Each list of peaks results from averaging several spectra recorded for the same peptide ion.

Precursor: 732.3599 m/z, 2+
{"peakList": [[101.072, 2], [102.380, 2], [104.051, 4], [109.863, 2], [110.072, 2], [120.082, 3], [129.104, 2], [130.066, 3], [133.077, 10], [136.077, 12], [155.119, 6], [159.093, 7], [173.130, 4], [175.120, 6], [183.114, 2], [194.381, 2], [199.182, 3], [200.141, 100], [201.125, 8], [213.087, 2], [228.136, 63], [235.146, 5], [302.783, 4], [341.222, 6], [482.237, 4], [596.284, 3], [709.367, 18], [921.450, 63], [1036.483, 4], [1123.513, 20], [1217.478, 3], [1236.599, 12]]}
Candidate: [Carbamidomethyl]-GLISDPDLNGSYR
Confidence: confident
PTMs: carbamidomethylation on the N-terminus; Formula: C62H98N18O23
Labelled peaks: 136.077 (Y immonium), 173.130 (internal IS-CO), 175.120 (y1), 183.114 (internal IS-H2O), 200.141 (a2), 201.125 (internal IS), 213.087 (internal DP), 228.136 (b2), 341.222 (b3), 482.237 (y4), 596.284 (y5), 709.367 (y6), 921.450 (y8), 1036.483 (y9), 1123.513 (y10), 1236.599 (y11)

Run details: Species of origin: Escherichia coli. The technique used to fragment the peptides was HCD.